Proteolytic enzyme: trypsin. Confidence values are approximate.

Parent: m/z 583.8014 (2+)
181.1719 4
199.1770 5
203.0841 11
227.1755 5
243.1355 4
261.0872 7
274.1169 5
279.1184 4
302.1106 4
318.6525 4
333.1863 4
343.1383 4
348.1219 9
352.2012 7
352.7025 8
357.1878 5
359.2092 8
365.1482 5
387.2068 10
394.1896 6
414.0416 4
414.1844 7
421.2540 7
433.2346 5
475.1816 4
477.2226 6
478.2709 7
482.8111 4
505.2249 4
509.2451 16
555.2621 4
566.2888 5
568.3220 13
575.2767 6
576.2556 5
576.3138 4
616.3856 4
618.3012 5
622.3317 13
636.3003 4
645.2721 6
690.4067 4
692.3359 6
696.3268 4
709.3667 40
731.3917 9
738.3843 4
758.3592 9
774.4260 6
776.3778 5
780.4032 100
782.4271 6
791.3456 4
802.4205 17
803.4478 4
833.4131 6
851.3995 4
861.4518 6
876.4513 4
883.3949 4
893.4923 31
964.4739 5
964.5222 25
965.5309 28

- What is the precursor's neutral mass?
  Subtract 1.00728 from the m/z and multiply the result by 2: 1165.588 Da.

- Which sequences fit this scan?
  AMAIASLNGYR (almost certain)

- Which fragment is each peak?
  509.2451 -> y4; 622.3317 -> y5; 709.3667 -> y6; 780.4032 -> y7; 893.4923 -> y8; 964.5222 -> y9; 203.0841 -> b2; 274.1169 -> b3; 387.2068 -> b4; 692.3359 -> y6-NH3; 876.4513 -> y8-NH3; 359.2092 -> a4; 965.5309 -> y9 iso1

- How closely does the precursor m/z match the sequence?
  Taking 583.8030 as the calculated m/z, the error equals -2.7 ppm.